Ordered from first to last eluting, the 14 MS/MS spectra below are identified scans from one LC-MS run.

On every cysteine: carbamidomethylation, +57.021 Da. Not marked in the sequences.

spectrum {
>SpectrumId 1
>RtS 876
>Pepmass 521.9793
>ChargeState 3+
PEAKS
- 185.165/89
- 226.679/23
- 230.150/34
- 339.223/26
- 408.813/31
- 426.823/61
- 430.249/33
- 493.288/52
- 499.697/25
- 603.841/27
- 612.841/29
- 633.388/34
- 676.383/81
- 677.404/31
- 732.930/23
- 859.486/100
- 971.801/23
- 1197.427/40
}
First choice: VLKQVHPETGVTKK (high)
Error: +1.0 ppm | Matched intensity: 59% | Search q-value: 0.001 | Neutral mass: 1562.916 Da
Annotation: 859.49: y8, 185.17: a2, 676.38: y12 2+, 493.29: KQVH internal, 230.15: TK internal, 633.39: y6, 430.25: y8 2+, 732.93: y13 2+

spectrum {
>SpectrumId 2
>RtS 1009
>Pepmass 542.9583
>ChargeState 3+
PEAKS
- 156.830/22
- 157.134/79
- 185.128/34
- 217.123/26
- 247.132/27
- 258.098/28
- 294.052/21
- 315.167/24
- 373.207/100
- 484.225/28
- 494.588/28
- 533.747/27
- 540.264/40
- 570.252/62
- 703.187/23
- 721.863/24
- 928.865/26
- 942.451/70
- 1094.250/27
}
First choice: LAIIHHPDKGGDPEK (high)
Error: +0.3 ppm | Matched intensity: 54% | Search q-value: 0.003 | Neutral mass: 1625.853 Da
Annotation: 373.21: y3, 157.13: a2, 942.45: y9, 570.25: PDKGGD internal, 540.26: y10 2+, 185.13: b2

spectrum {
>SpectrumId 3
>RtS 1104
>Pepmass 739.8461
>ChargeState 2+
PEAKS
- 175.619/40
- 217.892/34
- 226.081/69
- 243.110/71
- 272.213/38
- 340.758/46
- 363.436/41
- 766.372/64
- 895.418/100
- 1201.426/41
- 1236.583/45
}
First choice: NQNNIEYNENVK (high)
Error: -1.4 ppm | Matched intensity: 59% | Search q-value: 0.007 | Neutral mass: 1477.678 Da
Annotation: 895.42: y7, 243.11: b2, 226.08: b2-NH3, 766.37: y6, 1236.58: y10

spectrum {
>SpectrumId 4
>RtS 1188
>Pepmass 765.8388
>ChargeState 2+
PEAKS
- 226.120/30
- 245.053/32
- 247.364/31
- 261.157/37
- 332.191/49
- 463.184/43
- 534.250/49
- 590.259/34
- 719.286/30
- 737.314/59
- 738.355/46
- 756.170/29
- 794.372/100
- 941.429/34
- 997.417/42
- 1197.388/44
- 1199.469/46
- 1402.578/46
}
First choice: KSGDSDFPYSDANK (high)
Error: -0.2 ppm | Matched intensity: 69% | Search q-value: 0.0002 | Neutral mass: 1529.663 Da
Annotation: 794.37: y7, 737.31: b7, 332.19: y3, 534.25: y5, 1402.58: y13, 1199.47: b11, 463.18: PYSD internal, 997.42: b9, 261.16: y2, 941.43: y8, 719.29: b7-H2O

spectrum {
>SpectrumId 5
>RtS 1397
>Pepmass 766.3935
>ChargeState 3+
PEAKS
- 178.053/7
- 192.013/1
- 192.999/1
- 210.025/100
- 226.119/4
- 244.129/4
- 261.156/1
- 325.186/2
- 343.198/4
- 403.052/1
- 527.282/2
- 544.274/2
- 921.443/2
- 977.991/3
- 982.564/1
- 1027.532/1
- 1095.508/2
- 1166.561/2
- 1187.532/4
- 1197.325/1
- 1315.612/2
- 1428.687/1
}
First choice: DKVIGQEVIKGDVNEEGPENK (high)
Error: +1.7 ppm | Matched intensity: 21% | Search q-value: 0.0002 | Neutral mass: 2296.159 Da
Annotation: 244.13: b2, 1187.53: y11, 226.12: b2-H2O, 343.20: b3, 977.99: y18 2+, 1315.61: y12, 325.19: b3-H2O, 921.44: y17 2+, 544.27: y5, 261.16: y2, 1428.69: y13, 982.56: b9, 1027.53: y19 2+

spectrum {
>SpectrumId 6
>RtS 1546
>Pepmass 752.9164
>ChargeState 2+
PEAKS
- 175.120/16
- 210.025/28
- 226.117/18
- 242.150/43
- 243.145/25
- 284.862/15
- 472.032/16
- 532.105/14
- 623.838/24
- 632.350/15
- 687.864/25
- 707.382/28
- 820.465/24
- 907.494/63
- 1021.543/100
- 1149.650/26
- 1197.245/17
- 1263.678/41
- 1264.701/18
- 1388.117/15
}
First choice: LQNKNSLTNFAVR (very high)
Error: +1.6 ppm | Matched intensity: 76% | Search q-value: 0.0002 | Neutral mass: 1503.818 Da
Annotation: 1021.54: y9, 907.49: y8, 242.15: b2, 1263.68: y11, 707.38: y6, 1149.65: y10, 687.86: y12-NH3 2+, 243.15: NK internal, 623.84: y11-NH3 2+, 820.47: y7, 175.12: y1, 632.35: y11 2+

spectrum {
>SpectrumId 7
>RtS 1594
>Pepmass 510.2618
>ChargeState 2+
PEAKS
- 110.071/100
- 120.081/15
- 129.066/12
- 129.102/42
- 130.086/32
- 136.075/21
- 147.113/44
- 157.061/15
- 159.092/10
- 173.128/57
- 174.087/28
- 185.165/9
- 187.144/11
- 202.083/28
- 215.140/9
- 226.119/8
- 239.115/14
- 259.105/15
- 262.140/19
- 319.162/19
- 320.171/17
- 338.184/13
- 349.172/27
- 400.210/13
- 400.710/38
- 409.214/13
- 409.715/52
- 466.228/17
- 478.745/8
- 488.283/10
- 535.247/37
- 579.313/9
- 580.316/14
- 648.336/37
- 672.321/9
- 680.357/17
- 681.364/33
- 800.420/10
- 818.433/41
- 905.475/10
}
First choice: NSGIIWSDK (very high)
Error: +0.7 ppm | Matched intensity: 40% | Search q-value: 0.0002 | Neutral mass: 1018.509 Da
Annotation: 147.11: y1, 129.10: y1-H2O, 818.43: y7, 648.34: y5, 535.25: y4, 130.09: y1-NH3, 202.08: b2, 174.09: a2, 349.17: y3, 262.14: y2, 259.11: b3, 159.09: imm W, 905.48: y8
Likely co-fragmented peptide: SLHTLFGDK, 2+, precursor 509.27. Ions: 319.16: y3, 338.18: b3, 466.23: y4, 579.31: y5, 680.36: y6

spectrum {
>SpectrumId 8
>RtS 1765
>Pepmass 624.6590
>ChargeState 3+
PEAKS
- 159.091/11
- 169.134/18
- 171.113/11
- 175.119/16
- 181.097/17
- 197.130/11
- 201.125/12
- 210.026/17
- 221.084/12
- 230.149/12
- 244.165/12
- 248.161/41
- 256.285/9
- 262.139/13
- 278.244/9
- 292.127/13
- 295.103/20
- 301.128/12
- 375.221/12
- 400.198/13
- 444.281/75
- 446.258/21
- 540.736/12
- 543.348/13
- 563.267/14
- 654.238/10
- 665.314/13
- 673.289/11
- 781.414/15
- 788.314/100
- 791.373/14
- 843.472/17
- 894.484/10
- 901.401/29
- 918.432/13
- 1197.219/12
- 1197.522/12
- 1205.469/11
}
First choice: GRGSAEDDLKNWVPVTK (high)
Error: +0.8 ppm | Matched intensity: 58% | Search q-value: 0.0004 | Neutral mass: 1870.955 Da
Annotation: 788.31: b8, 444.28: y4, 248.16: y2, 901.40: b9, 169.13: VP-CO internal, 843.47: y7, 563.27: b11-H2O 2+, 665.31: b12 2+, 543.35: y5, 400.20: NWV internal, 201.13: VT internal, 301.13: NW internal, 230.15: y2-H2O, 197.13: VP internal, 159.09: imm W, 673.29: b7

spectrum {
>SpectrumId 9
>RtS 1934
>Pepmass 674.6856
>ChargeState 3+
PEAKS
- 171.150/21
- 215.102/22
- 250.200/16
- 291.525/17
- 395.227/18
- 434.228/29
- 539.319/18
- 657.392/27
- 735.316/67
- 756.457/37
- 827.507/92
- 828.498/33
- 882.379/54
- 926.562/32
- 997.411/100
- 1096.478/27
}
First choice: KIIGASSVAVVDFGEDSAEK (high)
Error: +1.6 ppm | Matched intensity: 80% | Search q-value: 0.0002 | Neutral mass: 2021.035 Da
Annotation: 997.41: y9, 827.51: b9, 735.32: y7, 882.38: y8, 756.46: b8, 926.56: b10, 434.23: y4, 657.39: b7, 1096.48: y10, 215.10: VD internal

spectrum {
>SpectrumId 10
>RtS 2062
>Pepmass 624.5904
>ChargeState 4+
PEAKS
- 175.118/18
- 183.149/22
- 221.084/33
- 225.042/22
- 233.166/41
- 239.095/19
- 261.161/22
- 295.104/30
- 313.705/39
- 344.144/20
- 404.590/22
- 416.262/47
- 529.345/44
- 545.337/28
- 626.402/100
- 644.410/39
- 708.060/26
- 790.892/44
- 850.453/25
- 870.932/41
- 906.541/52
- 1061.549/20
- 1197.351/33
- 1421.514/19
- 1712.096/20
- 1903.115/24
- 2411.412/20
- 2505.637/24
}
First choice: IFNPPKVPFRDDVTNEPLIQR (high)
Error: -0.3 ppm | Matched intensity: 38% | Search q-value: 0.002 | Neutral mass: 2494.332 Da
Annotation: 626.40: y5, 416.26: y3, 529.35: y4, 233.17: a2, 313.71: y5 2+, 850.45: y14 2+, 261.16: b2, 175.12: y1

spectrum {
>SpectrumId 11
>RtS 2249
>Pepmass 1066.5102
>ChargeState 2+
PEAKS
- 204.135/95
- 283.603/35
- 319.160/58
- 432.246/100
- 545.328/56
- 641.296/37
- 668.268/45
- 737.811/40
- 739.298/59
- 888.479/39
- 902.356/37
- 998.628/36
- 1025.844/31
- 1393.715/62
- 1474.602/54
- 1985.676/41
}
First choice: DATNEHAYESLNELILDGK (high)
Error: -0.5 ppm | Matched intensity: 73% | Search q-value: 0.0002 | Neutral mass: 2131.006 Da
Annotation: 432.25: y4, 204.14: y2, 1393.72: y12, 739.30: b7, 319.16: y3, 545.33: y5, 1474.60: b13, 668.27: b6, 737.81: b13 2+, 902.36: b8

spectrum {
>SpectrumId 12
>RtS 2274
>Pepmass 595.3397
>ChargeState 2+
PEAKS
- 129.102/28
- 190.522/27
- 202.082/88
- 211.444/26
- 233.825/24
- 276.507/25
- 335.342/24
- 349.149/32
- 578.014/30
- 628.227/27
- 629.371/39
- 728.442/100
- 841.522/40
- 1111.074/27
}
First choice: SNFIVQVLNR (high)
Error: +2.8 ppm | Matched intensity: 56% | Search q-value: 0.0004 | Neutral mass: 1188.665 Da
Annotation: 728.44: y6, 202.08: b2, 841.52: y7, 629.37: y5, 349.15: b3

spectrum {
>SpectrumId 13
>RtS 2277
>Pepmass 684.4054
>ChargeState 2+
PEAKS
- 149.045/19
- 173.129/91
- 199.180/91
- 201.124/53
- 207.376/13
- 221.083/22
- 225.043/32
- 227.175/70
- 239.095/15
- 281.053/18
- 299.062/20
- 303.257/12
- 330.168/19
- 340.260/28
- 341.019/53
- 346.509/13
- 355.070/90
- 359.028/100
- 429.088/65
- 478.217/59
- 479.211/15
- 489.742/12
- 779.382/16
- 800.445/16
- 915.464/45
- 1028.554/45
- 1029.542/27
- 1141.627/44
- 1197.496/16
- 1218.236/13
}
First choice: LLLIDNNLNGIR (high)
Error: +2.2 ppm | Matched intensity: 30% | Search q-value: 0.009 | Neutral mass: 1366.796 Da
Annotation: 199.18: a2, 227.18: b2, 915.46: y8, 1028.55: y9, 1141.63: y10, 340.26: b3, 800.45: y7

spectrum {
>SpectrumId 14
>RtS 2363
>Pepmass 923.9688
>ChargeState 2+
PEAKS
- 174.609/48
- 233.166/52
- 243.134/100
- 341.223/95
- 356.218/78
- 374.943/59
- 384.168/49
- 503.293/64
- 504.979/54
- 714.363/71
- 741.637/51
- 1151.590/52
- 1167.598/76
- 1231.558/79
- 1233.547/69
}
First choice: LELFLPEQYPM(ox)EPPK (high)
Error: +0.4 ppm | Matched intensity: 49% | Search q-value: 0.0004 | Neutral mass: 1845.923 Da
Annotation: 243.13: b2, 341.22: y3, 1231.56: y10, 356.22: b3, 714.36: y6, 503.29: b4

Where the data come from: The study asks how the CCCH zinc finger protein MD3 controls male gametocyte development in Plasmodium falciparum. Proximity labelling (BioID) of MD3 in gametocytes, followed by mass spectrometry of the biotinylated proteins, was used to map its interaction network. Experimental condition: organism: Plasmodium falciparum. Proteins were subjected to digestion with trypsin. Peptide fragmentation: HCD.